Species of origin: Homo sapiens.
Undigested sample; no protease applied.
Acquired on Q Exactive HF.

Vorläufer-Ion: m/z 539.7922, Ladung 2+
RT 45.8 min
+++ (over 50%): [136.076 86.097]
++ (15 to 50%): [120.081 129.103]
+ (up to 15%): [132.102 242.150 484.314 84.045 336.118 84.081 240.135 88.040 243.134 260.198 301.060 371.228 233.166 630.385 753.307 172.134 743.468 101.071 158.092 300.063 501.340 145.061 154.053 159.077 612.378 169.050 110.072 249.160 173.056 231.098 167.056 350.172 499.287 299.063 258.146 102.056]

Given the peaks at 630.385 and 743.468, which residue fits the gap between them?
Peak-to-peak difference 113.083; matches leucine or isoleucine (L/I), residue mass 113.084.

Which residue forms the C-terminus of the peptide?
Leucine or isoleucine (L/I).

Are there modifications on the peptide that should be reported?
The answer is no.

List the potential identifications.
  DGYLEKLQI, high

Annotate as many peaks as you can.
y1 +I 132.10
y4 +KLQ 501.34
y5 +E 630.39
y6 +L 743.47
b2 +DG 173.06
b3 +Y 336.12
y2-18 242.15
y2-17 243.13
y4-17 484.31
y5-18 612.38
a1 88.04
a2 145.06
int(EK-18) 240.14
int(EK) 258.15
int(LEK) 371.23
int(EKLQ) 499.29
immonium E-18 84.05
immonium K-17 84.08
immonium L/I 86.10
immonium Q 101.07
immonium E 102.06
immonium Y 136.08

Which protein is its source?
Cyclin-dependent kinase 17 (CDK17, Q00537), residues 155 to 163.

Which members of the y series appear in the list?
y1, y4, y5 and y6.